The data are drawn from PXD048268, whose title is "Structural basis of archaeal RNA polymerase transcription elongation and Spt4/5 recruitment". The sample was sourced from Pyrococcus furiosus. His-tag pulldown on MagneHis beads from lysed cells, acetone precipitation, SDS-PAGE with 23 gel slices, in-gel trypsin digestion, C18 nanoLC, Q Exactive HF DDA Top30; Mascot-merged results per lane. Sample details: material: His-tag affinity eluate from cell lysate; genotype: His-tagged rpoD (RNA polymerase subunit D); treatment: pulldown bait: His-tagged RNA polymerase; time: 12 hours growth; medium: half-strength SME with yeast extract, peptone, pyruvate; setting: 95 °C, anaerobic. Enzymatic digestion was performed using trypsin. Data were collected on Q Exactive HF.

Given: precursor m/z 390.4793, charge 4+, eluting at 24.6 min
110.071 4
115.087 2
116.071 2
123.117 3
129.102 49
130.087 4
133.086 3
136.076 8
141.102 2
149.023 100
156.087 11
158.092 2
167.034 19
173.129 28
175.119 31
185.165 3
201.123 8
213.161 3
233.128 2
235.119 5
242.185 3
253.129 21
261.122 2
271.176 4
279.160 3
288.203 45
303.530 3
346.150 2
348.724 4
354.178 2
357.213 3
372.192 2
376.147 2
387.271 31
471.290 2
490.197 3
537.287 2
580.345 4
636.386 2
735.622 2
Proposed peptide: IKDVKPYDNVVIR [confident, 99%]
Chemical formula: C71H119N19O20 | Theoretical neutral mass: 1557.8879 Da | Mass error: +0.1 ppm | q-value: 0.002 | Protein match: tRNA(Ile2) 2-agmatinylcytidine synthetase TiaS (tiaS, A0A5C0XU96) | Taxon: Pyrococcus furiosus | Order taken from the database: I1-K2, V4-N9
Interpreted peaks: 136.076 [imm Y] | 158.092 [y1-17] | 175.119 [y1] | 242.185 [b2] | 271.176 [y2-17] | 288.203 [y2] | 357.213 [b3] | 387.271 [y3] | 471.290 [KDVK internal] | 537.287 [b9^2+]